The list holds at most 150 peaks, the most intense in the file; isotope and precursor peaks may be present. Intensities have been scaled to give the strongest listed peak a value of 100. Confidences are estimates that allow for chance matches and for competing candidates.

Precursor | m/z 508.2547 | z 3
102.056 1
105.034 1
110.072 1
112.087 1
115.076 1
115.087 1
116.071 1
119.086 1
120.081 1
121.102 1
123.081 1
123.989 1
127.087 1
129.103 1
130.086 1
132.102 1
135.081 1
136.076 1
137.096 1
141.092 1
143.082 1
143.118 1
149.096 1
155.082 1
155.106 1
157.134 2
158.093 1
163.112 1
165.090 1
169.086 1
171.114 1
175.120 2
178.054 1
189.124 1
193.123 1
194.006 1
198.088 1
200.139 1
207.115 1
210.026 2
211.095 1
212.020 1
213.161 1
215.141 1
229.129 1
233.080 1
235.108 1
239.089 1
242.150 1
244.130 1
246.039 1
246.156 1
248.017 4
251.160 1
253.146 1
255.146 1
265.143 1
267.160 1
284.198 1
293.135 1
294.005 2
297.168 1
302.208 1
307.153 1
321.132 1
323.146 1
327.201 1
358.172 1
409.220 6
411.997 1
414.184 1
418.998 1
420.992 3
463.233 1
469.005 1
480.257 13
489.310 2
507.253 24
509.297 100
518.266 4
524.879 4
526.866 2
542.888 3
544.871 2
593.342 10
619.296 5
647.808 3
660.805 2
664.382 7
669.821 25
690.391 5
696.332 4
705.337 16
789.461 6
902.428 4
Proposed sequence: LATSDTTFALAYAR with a sodium ion in place of a proton (+21.982 Da) (unlocalised) [90%]
Protein: Uncharacterized protein (CHLRE_05g241950v5, A8I528)
Fragment ions: y_1 175.120; y_2 246.156; y_3 409.220; y_4 480.257; y_5 593.342; y_6 664.382; y_11²⁺ 619.296; y_12²⁺ 669.821; y_13²⁺ 705.337; y_1-NH3 158.093; y_2-NH3 229.129; y_4-NH3 463.233; y_13-H2O²⁺ 696.332; a_2 157.134; AY-CO internal 207.115; AY internal 235.108; Imm-R-NH3 112.087; Imm-F 120.081; Imm-Y 136.076

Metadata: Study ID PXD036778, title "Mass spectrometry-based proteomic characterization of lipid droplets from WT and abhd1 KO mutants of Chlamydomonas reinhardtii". Organism: Chlamydomonas reinhardtii. The sample: material: isolated lipid droplets; treatment: nitrogen starvation; genotype: wild type. Protease used: trypsin. Acquired on Q Exactive HF.